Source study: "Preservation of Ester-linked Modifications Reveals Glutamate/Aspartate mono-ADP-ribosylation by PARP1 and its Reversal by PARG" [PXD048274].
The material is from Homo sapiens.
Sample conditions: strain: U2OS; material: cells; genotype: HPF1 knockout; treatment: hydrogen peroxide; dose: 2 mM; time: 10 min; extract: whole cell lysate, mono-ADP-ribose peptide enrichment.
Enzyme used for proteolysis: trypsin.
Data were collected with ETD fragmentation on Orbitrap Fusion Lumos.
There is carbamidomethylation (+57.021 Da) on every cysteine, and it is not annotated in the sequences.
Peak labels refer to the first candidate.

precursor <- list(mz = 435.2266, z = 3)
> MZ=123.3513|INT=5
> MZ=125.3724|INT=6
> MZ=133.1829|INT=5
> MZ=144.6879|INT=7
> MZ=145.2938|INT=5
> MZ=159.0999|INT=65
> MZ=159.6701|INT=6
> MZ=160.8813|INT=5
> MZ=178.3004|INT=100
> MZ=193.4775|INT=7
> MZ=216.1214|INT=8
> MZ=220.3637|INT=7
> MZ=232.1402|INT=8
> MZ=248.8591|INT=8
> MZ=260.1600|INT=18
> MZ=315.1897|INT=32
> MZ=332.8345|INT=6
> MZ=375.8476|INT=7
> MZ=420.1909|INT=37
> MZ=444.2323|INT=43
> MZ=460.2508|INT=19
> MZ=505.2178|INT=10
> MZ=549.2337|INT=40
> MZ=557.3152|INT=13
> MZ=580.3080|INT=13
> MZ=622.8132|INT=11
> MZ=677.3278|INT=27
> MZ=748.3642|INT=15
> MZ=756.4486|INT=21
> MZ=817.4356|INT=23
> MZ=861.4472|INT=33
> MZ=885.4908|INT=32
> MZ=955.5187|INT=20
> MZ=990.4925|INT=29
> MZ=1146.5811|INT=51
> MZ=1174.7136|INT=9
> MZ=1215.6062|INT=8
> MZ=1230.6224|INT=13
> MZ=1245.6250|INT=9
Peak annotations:
  232.1402 y2 +GR
  460.2508 y4 +EV
  159.0999 z1 +R
  216.1214 z2 +G
  315.1897 z3 +V
  444.2323 z4 +E
  557.3152 z5 +I
  756.4486 z7 +KA
  885.4908 z8 +E
  260.1600 c2 +EL
  420.1909 c3 +C
  549.2337 c4 +E
  677.3278 c5 +K
  748.3642 c6 +A
  861.4472 c7 +I
  990.4925 c8 +E
  1146.5811 c10 +VG
Peptide: ELCEKAIEVGR
Conf.: secure, 99%
PTMs: only the fixed ones
Formula: C54H94N16O19S
Calculated mass: 1302.6602 Da
Precursor error: -1.7 ppm
Explained intensity: 63%
Cleavages seen: 9 of 10
Protein's organism: Homo sapiens
Measured neutral mass: 1302.658 Da
Order not shown by the fragments: E1-L2